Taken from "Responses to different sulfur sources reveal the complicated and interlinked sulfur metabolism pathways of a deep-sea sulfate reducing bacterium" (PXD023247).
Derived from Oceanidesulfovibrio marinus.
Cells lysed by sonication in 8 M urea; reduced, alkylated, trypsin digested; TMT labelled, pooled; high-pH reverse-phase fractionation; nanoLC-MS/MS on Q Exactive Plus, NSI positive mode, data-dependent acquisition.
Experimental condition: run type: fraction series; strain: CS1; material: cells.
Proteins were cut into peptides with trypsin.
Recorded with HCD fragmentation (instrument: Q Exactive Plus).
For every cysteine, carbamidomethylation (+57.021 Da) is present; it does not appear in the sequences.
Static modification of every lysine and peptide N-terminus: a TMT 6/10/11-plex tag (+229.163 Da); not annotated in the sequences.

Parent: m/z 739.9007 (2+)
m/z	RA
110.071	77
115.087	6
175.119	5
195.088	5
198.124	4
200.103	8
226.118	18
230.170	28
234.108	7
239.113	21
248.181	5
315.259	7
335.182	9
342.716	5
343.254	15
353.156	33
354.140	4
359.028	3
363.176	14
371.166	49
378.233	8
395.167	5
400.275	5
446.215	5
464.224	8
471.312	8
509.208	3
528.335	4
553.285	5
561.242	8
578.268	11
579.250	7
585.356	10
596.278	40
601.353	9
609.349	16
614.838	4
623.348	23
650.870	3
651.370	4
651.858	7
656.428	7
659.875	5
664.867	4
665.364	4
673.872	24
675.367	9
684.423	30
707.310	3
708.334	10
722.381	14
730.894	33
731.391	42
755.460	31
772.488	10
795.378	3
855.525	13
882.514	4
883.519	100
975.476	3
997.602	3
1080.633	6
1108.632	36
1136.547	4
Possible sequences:
1. IGAGGVAQPQHTN (confident)
PTMs: only the fixed ones
Elemental formula: C60[13C]4H104N19[15N]O20
Precursor error: +1.9 ppm
Matched intensity: 82%
Bonds covered: 11 of 12
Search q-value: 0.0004
Protein's organism: Oceanidesulfovibrio marinus
Precursor neutral mass: 1477.787 Da
Termini: one end was not made by the enzyme
Stretches of unproven order: P9-Q10
Labelled peaks: Imm-H 110.071; internal QP-CO 198.124; internal AQ 200.103; internal QP 226.118; whole tag 230.170; y2 234.108; internal HT 239.113; a1 315.259; b1 343.254; y3-H2O 353.156; y3-NH3 354.140; internal PQH 363.176; y3 371.166; b2 400.275; internal PQHT 464.224; b3 471.312; b4 528.335; y5-H2O 578.268; y5-NH3 579.250; b5 585.356; y5 596.278; b11-NH3 2+ 614.838; b11 2+ 623.348; a6 656.428; b12-H2O 2+ 664.867; b12-NH3 2+ 665.364; b12 2+ 673.872; b6 684.423; y6-NH3 707.310; precursor-H2O 2+ 730.894; precursor-NH3 2+ 731.391; b7 755.460; y7 795.378; a8 855.525; b8 883.519; a10 1080.633; b10 1108.632; y12 1136.547